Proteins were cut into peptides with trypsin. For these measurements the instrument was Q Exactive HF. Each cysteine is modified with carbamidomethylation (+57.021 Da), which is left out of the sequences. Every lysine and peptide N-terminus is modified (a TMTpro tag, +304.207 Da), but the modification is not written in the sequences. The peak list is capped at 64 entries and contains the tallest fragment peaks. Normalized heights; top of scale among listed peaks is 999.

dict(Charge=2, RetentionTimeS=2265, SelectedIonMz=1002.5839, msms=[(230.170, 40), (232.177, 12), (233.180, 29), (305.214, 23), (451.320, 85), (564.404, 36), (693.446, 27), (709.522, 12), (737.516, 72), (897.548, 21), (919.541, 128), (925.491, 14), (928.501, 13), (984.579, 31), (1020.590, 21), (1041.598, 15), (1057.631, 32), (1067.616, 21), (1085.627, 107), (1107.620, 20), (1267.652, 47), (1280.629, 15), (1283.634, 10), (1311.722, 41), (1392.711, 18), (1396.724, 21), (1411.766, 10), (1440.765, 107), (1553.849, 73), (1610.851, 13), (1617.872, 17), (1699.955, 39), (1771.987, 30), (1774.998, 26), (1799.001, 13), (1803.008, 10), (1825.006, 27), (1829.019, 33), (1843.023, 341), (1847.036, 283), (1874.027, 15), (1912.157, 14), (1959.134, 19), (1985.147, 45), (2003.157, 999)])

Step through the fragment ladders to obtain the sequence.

In neutral form, the 2+ precursor at m/z 1002.5839 has a mass of 2003.153 Da.

Here is the y series, read from the C-terminus and starting from water plus a proton (19.018):
y1 451.320: +432.302 = K(+304.21)
y2 564.404: +113.084 = L/I
y3 693.446: +129.042 = E
y5 919.541: +226.095 = a mass that would fit E + P
y6 1020.590: +101.049 = T
y7 1107.620: +87.030 = S
y8 1267.652: +160.032 = C(+57.02)
Beyond the last y ion, up to the whole peptide (MH+): 736.51 = K(+304.21) with the terminal +304.21

Beginning at a proton (1.007), read the b ions from the N-terminus:
b1 737.516: +736.509 = K(+304.21) with the terminal +304.21
b2 897.548: +160.032 = C(+57.02)
b3 984.579: +87.031 = S
b4 1085.627: +101.048 = T
b6 1311.722: +226.095 = a mass that would fit E + P
b7 1440.765: +129.043 = E
b8 1553.849: +113.084 = L/I
From: last b ion; to: whole peptide (MH+ - H2O); difference: 432.30 = K(+304.21)

These singly charged ions give only part of the sequence: KCST<226.095>ELK. Read L as L or I.

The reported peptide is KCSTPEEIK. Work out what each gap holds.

The gap of 226.095 is PE, calculated 226.095.
The peptide's calculated mass is 2003.154 Da.

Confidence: high
Peaks accounted for:
305.214 → tag ion
451.320 → y1
564.404 → y2
693.446 → y3
709.522 → a1
737.516 → b1
897.548 → b2
919.541 → y5
984.579 → b3
1020.590 → y6
1057.631 → a4
1067.616 → b4-H2O
1085.627 → b4
1107.620 → y7
1267.652 → y8
1311.722 → b6
1440.765 → b7
1553.849 → b8